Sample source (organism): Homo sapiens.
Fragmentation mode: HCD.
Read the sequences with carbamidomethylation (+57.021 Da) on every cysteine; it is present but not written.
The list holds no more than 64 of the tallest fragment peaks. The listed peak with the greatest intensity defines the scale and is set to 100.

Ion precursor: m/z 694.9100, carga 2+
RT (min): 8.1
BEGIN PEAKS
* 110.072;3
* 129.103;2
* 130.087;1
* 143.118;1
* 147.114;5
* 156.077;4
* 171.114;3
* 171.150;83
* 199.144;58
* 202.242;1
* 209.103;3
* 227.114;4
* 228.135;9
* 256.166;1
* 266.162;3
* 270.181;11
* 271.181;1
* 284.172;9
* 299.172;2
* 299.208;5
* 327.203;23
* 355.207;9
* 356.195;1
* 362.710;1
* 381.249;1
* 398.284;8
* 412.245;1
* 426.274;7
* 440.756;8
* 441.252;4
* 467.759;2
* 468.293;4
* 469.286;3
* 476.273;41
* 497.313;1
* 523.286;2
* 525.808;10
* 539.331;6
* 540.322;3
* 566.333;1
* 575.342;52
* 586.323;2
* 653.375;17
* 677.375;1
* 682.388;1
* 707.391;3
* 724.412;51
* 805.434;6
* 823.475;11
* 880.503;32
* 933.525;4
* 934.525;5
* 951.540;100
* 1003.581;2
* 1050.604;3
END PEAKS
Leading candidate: [-17.0265]-QKVVAGVANALAHK (0.90)
Chemical formula: C62H105N19O17; Monoisotopic mass: 1387.7936 Da; Error: +8.5 ppm; Stretches of unproven order: Q1-K2
Peaks accounted for: 951.540: y10; 171.150: internal VV-CO; 199.144: internal VV; 575.342: y12 2+; 724.412: y7; 476.273: y10 2+; 880.503: y9; 327.203: internal VVAG; 653.375: y6; 270.181: internal VVA; 823.475: y8; 525.808: y11 2+; 284.172: y2; 355.207: y3; 228.135: internal VAG; 440.756: y9 2+; 539.331: y5; 147.114: y1; 468.293: y4; 266.162: y2-H2O; 1050.604: y11; 110.072: H immonium; 707.391: y7-NH3; 171.114: internal VA; 209.103: internal AH; 299.172: internal NAL; 467.759: y10-NH3 2+; 129.103: y1-H2O; 566.333: b6; 362.710: y7 2+; 256.166: internal ALA; 412.245: y8 2+; 356.195: internal VANA; 143.118: internal VA-CO; 130.087: y1-NH3